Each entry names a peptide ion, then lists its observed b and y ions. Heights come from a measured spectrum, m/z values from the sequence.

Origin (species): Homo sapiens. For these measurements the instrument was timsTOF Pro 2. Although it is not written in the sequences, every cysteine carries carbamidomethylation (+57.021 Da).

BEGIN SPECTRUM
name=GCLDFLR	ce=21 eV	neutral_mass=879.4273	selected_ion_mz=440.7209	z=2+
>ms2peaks
218.059  11 b2
331.143  7 b3
435.271  16 y3
446.170  9 b4
550.298  39 y4
593.239  9 b5
663.382  100 y5
706.323  4 b6
823.413  7 y6
END SPECTRUM

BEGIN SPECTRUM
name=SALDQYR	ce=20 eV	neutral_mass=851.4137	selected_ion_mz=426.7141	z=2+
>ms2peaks
338.182  10 y2
387.187  15 b4
466.241  55 y3
515.246  31 b5
581.268  100 y4
694.352  93 y5
765.389  20 y6
END SPECTRUM

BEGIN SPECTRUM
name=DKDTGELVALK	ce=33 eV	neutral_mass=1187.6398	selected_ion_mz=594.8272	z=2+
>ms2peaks
260.197  68 y2
331.234  45 y3
359.156  56 b3
430.302  26 y4
460.204  39 b4
517.225  11 b5
543.386  39 y5
646.268  47 b6
672.429  59 y6
729.451  70 y7
759.352  44 b7
830.498  73 y8
858.420  34 b8
929.457  100 b9
945.525  52 y9
1042.542  44 b10
END SPECTRUM

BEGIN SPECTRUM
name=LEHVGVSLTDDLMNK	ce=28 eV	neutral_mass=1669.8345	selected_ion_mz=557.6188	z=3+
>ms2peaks
380.193  40 b3
392.196  48 y3
479.261  32 b4
505.280  52 y4
536.283  45 b5
620.307  75 y5
635.351  56 b6
705.850  44 b13(2+)
722.383  91 b7
735.334  100 y6
835.467  26 b8
836.382  69 y7
949.466  25 y8
1166.569  52 b11
END SPECTRUM

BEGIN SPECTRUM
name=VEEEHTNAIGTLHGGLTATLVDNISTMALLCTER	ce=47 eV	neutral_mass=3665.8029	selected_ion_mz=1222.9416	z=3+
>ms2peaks
358.161  60 b3
565.240  79 y4
624.262  61 b5
744.857  79 b14(2+)
791.408  74 y6
862.445  42 y7
915.953  64 b18(2+)
966.477  53 b19(2+)
1023.474  44 b9
1061.548  43 y19(2+)
1072.553  100 b21(2+)
1181.543  46 b11
1181.565  62 y10
1287.146  40 b25(2+)
1522.281  71 y29(2+)
1622.788  60 y14
END SPECTRUM